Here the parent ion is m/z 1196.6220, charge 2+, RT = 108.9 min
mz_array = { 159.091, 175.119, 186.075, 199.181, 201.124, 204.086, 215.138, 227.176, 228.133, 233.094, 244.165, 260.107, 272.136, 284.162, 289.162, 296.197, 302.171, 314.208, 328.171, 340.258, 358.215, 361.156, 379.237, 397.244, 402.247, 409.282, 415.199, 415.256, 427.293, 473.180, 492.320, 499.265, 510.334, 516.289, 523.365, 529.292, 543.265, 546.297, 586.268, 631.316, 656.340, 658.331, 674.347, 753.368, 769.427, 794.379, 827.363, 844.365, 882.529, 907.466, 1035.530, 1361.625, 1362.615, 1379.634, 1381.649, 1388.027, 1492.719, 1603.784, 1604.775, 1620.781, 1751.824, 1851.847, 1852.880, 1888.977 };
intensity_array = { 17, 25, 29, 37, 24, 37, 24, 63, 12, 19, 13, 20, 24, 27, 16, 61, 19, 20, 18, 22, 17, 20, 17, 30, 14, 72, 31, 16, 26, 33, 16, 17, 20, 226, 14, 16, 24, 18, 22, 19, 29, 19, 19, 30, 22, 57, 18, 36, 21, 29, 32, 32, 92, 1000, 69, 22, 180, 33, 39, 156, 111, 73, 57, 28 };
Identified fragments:
y(1)	175.12
a(2)	199.18
LS internal	201.12
LT internal	215.14
b(2)	227.18
NI internal	228.13
TM internal	233.09
MQ internal	260.11
y(2)-NH3	272.14
SLT-H2O internal	284.16
y(2)	289.16
LLS-H2O internal	296.20
SLT internal	302.17
LLS internal	314.21
b(3)	340.26
TMQ internal	361.16
y(3)	402.25
b(4)-H2O	409.28
LSLT internal	415.26
b(4)	427.29
PSC[Carbamidomethyl]Q internal	473.18
y(4)-NH3	499.27
y(4)	516.29
PSC[Carbamidomethyl]QI internal	586.27
y(5)	631.32
y(6)	794.38
y(7)	907.47
y(8)	1035.53
y(11)-H2O	1361.63
y(11)-NH3	1362.62
y(11)	1379.63
y(12)	1492.72
y(13)	1620.78
y(14)	1751.82
y(15)	1852.88
Matches:
* LLLSLTMQIPSC[Carbamidomethyl]QIYDNINR (confidence 99%)
Mods: carbamidomethylation on C12
Monoisotopic mass: 2391.2290 Da
Intensity explained: 77%
Cleavages seen: 16 of 19
Observed mass: 2391.229 Da

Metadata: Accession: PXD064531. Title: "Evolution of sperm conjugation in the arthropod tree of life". Sample details: organism: Cuerna striata; material: spermatostyles (pooled from several males); extract: SDS-PAGE gel slice, in-gel tryptic digest; fraction: gel slice 4. The protein sample was treated with trypsin for digestion. The mass spectrometer was Orbitrap Fusion Lumos.